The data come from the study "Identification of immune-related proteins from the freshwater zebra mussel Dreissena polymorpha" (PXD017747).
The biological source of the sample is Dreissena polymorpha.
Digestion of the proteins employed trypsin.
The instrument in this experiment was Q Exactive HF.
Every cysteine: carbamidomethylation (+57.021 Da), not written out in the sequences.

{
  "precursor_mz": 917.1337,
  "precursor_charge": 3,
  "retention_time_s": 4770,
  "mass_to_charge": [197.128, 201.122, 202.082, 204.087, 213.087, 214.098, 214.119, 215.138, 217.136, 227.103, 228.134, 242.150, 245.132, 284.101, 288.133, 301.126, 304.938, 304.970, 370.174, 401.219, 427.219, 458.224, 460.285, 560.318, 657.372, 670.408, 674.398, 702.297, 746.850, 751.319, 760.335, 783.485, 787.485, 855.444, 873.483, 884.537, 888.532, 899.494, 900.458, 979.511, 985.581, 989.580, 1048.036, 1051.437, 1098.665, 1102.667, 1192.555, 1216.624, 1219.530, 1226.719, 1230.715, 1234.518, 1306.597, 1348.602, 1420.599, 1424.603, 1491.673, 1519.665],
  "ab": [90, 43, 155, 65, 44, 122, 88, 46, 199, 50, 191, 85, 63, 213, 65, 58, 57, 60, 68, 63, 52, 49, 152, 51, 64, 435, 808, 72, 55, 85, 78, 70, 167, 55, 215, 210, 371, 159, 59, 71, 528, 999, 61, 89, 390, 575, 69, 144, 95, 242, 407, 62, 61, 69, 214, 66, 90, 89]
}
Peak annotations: 989.580 [y8]; 674.398 [y5]; 1102.667 [y9]; 1230.715 [y10]; 888.532 [y7]; 1420.599 [b12]; 284.101 [b2-NH3]; 228.134 [internal VQ]; 787.485 [y6]; 202.082 [internal SN]; 1216.624 [y21-NH3^2]; 1219.530 [b10]; 197.128 [internal IT-H2O]; 1491.673 [a13]; 1051.437 [b8]; 1519.665 [b13]; 214.119 [internal NV]; 242.150 [internal QI]; 760.335 [b13^2]; 702.297 [b12-NH3^2]; 370.174 [internal PASN]; 288.133 [internal PW[Trp->Kynurenin]]; 657.372 [y5-NH3]; 401.219 [internal IPW[Trp->Kynurenin]]; 301.126 [b2]; 560.318 [y4-NH3]; 215.138 [internal IT]; 213.087 [internal DP]
Suggested sequence: WNGYCVRDPASNVQITTIPW[Trp->Kynurenin]IVR
Assignment confidence: long shot
Measured neutral mass: 2748.379 Da